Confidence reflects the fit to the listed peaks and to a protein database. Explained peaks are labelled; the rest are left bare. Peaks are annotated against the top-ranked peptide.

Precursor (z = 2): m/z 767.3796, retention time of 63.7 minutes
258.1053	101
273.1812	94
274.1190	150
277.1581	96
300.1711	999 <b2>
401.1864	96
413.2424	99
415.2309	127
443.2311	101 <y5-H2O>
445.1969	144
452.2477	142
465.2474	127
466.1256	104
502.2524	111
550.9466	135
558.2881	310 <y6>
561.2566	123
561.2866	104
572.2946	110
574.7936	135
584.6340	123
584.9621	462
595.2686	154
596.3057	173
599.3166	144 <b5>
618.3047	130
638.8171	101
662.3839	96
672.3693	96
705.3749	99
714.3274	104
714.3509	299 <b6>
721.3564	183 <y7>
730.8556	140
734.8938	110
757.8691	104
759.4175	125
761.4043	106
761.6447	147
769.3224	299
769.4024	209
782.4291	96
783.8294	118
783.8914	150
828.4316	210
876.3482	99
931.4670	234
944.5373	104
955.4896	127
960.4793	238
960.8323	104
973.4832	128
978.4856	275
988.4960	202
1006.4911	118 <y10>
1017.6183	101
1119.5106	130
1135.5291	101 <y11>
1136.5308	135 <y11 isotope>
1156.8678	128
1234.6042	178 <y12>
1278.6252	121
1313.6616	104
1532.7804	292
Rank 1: LWVEADVYPADAGK
Estimated probability: 0.99
Could also be: -
Modified residues: none | Molecular formula: C71H104N16O22 | Precursor error: -4.2 ppm | Backbone bonds with an ion: 7 of 13 | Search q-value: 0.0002 | From protein: Hypothetical lipoprotein, efflux transporter, RND family, MFP subunit (Fjoh_3072, A5FFD3) | Residues: 244-257

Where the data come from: The material is from Flavobacterium johnsoniae. The sample: medium: CYE medium. The digest was prepared with trypsin. Which instrument? timsTOF Pro.